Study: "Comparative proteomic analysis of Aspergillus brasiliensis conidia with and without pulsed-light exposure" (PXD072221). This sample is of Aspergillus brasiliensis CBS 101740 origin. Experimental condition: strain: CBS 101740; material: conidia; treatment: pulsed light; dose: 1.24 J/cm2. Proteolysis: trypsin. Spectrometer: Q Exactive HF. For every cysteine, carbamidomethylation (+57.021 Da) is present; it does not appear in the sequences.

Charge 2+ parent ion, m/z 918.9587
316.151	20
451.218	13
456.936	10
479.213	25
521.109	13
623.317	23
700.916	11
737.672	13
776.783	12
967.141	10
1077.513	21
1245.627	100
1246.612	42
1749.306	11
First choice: LSDYIPAPYKNEEAAR (fairly confident)
Formula: C82H125N21O27 | Cleavages seen: 3 of 15 | From protein: quinol--cytochrome-c reductase (ASPBRDRAFT_40102, A0A1L9UTA2) | Residues: 33-48 | Residues the ladder does not order: L1-D3, P6-R16
Fragment ions:
m/z 316.151: b3
m/z 451.218: a4
m/z 479.213: b4
m/z 623.317: y11^2+
m/z 1245.627: y11